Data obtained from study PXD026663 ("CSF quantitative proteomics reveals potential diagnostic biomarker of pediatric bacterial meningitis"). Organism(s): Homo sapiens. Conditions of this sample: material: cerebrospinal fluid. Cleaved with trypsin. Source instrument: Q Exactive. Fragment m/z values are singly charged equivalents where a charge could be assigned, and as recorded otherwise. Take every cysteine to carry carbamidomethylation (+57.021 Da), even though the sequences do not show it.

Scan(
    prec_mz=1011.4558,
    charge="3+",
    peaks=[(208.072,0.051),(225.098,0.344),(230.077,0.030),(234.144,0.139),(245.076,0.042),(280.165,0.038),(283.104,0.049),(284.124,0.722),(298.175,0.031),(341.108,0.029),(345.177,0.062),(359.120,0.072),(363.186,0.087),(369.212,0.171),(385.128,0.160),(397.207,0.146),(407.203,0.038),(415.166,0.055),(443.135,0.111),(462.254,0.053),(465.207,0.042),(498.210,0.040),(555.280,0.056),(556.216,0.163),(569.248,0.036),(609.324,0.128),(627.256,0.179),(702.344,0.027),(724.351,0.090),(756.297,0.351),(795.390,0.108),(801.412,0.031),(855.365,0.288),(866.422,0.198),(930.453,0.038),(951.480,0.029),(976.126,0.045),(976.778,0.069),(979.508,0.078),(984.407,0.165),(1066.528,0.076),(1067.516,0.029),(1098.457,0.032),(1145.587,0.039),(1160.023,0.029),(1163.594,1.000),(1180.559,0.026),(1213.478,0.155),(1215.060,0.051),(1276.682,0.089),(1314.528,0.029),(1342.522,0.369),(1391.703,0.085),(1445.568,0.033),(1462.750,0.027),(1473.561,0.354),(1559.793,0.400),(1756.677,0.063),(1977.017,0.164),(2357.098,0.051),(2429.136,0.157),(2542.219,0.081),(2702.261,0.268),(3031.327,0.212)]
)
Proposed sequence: unknown
Neutral mass: 3031.346 Da